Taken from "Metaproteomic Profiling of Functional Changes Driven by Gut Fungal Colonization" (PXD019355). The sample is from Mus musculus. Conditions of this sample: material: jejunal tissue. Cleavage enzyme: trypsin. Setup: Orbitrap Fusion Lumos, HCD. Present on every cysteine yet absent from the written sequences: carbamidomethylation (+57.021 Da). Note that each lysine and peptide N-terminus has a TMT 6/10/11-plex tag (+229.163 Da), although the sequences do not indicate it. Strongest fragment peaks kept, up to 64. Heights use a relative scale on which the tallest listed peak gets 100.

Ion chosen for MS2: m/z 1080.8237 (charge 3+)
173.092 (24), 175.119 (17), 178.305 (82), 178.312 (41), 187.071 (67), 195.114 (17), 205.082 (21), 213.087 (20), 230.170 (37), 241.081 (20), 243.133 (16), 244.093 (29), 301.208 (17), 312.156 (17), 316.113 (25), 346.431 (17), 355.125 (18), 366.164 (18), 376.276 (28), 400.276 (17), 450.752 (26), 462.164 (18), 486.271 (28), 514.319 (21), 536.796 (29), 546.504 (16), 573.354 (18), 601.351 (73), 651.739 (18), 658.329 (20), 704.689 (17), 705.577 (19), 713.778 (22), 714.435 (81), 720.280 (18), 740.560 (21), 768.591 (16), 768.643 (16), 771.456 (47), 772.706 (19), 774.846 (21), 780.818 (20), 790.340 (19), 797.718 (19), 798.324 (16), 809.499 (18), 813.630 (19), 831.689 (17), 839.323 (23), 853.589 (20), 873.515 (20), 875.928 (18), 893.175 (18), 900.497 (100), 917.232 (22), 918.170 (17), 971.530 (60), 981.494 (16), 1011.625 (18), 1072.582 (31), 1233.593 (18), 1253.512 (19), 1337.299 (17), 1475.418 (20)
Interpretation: AVNSLGEATCTAELIVETMEEGEGEEGGE, very likely, 90%
Chemical formula: C129[13C]4H215N32[15N]O56S2; Monoisotopic mass: 3239.4536 Da; Precursor mass error: -1.3 ppm; Explained intensity: 39%; Bonds covered: 10 of 28; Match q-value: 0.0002; Source protein: Myosin light chain kinase, smooth muscle (Mylk, Q6PDN3); Protein positions: 1906-1934; Cleavage: one end was not made by the enzyme; Stretches of unproven order: C10-G27, G28-E29
Peak assignments:
- y2-H2O+, 187.07
- y2+, 205.08
- tag ion, 230.17
- y3-H2O+, 244.09
- b1+, 301.21
- internal-EEG, 316.11
- b2+, 400.28
- internal-EATC, 462.16
- b3+, 514.32
- a4+, 573.35
- b4+, 601.35
- b5+, 714.44
- b6+, 771.46
- b7+, 900.50
- b8+, 971.53
- b9+, 1072.58